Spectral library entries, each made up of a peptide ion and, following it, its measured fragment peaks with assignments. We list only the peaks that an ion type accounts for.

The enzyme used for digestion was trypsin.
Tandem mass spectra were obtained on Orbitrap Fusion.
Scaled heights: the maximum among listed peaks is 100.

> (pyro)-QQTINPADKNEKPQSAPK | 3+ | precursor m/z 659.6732
129.102 = 14 = y1-H2O+
187.144 = 16 = int. TI-CO
212.102 = 8 = a2+
215.139 = 6 = int. TI
226.119 = 5 = int. PQ
226.155 = 8 = y2-H2O+
240.097 = 26 = b2+
244.166 = 33 = y2+
313.150 = 6 = a3+
315.202 = 6 = y3+
323.135 = 25 = b3-H2O+
324.119 = 6 = b3-NH3+
329.182 = 7 = int. TIN
341.145 = 49 = b3+
384.190 = 4 = int. PQSA
398.168 = 6 = int. NPAD
402.235 = 6 = y4+
412.219 = 7 = int. PADK
426.234 = 17 = a4+
436.219 = 15 = b4-H2O+
454.229 = 10 = b4+
526.264 = 6 = int. PADKN
563.813 = 9 = y10++
621.328 = 8 = y11++
627.347 = 40 = y6+
656.848 = 6 = y12++
696.369 = 8 = y13-H2O++
696.863 = 13 = y13-NH3++
705.372 = 100 = y13++
753.391 = 5 = y14-H2O++
753.885 = 23 = y14-NH3++
755.442 = 8 = y7+
762.394 = 63 = y14++
818.938 = 10 = y15++
869.460 = 6 = y16++
998.522 = 13 = y9+
1126.619 = 6 = y10+
Certainty: firm, 99%